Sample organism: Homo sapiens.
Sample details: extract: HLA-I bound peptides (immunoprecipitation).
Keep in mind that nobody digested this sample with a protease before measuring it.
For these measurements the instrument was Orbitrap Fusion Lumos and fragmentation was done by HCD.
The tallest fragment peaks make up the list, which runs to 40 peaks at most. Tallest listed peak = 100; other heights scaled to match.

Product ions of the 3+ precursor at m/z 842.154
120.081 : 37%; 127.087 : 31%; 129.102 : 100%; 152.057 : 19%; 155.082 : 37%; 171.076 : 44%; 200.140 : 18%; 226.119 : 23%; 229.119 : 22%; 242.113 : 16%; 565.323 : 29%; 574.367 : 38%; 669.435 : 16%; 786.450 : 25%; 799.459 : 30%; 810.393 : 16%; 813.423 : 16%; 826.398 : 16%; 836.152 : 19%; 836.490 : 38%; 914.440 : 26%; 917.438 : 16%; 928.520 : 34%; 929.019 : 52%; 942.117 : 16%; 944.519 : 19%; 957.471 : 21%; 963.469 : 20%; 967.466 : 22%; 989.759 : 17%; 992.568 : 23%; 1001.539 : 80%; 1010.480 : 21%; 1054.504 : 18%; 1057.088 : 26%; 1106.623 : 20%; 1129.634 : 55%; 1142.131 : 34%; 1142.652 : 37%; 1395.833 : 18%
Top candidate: KLAVEKGIDLTQVKGTGPDGRITK (strong, 90%)
PTMs: none
Molecular formula: C110H194N32O35
Protein: Dihydrolipoyllysine-residue acetyltransferase component of pyruvate dehydrogenase complex, mitochondrial (DLAT, P10515)
Residues: 363-386
Residues whose order the peaks leave open: G7-V13, T16-G17, P18-D19, G20-K24
Annotation: 574.367 (y_5), 786.450 (y_7), 944.519 (y_9), 1001.539 (y_10), 1129.634 (y_11), 565.323 (y_11^2), 928.520 (y_18^2), 992.568 (y_19^2), 1057.088 (y_20^2), 1106.623 (y_21^2), 1142.131 (y_22^2), 799.459 (y_23^3), 669.435 (b_6), 1395.833 (b_13), 129.102 (y_1-H2O), 836.152 (p-H2O^3), 127.087 (internal GP-CO), 155.082 (internal GP), 229.119 (internal VE), 836.490 (p-H2O^3 isotope), 929.019 (y_18^2 isotope)